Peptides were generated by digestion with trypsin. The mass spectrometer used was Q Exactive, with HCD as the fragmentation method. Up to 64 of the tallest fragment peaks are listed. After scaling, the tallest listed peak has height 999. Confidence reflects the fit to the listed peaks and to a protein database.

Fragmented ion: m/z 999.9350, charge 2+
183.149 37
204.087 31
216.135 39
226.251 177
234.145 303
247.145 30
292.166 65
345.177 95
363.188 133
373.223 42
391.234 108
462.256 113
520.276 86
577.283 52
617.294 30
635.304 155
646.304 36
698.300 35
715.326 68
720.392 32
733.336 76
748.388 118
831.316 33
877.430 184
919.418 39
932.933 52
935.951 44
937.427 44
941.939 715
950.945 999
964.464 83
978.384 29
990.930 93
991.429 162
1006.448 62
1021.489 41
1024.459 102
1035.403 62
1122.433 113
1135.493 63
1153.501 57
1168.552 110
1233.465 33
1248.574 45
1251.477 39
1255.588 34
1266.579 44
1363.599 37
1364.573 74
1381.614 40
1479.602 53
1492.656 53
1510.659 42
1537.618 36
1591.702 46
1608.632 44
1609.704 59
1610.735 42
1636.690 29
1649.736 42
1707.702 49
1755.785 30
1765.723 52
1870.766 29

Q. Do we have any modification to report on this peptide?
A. Yes, it has phosphorylation on S12.

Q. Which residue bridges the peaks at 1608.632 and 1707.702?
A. Delta = 99.070; match: valine (V) (residue mass 99.068).

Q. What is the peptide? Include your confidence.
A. KYVEDLESGFSS(ph)DVESK
ID confidence: strong
Next best: none

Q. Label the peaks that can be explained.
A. 234.15 [y2]; 363.19 [y3]; 462.26 [y4]; 577.28 [y5]; 831.32 [y7]; 978.38 [y8]; 1035.40 [y9]; 1122.43 [y10]; 1251.48 [y11]; 1364.57 [y12]; 1479.60 [y13]; 1608.63 [y14]; 1707.70 [y15]; 1870.77 [y16]; 292.17 [b2]; 391.23 [b3]; 520.28 [b4]; 635.30 [b5]; 748.39 [b6]; 877.43 [b7]; 964.46 [b8]; 1021.49 [b9]; 1168.55 [b10]; 1255.59 [b11]; 1537.62 [b13]; 1636.69 [b14]; 1765.72 [b15]; 216.14 [y2-H2O]; 345.18 [y3-H2O]; 646.30 [y6-H3PO4]; 733.34 [y7-H3PO4]; 937.43 [y9-H3PO4]; 1024.46 [y10-H3PO4]; 1153.50 [y11-H3PO4]; 1233.47 [y11-H2O]; 1266.58 [y12-H3PO4]; 1381.61 [y13-H3PO4]; 1510.66 [y14-H3PO4]; 373.22 [b3-H2O]; 617.29 [b5-H2O]; 720.39 [a6]; 950.95 [parent-H3PO4++]; 990.93 [parent-H2O++]; 991.43 [parent-NH3++]

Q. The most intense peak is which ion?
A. The identity of the m/z 950.945 peak is parent-H3PO4++: the whole peptide after loss of phosphoric acid.

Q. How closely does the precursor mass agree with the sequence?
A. Error in ppm: +2.4 (calculated m/z 999.9326).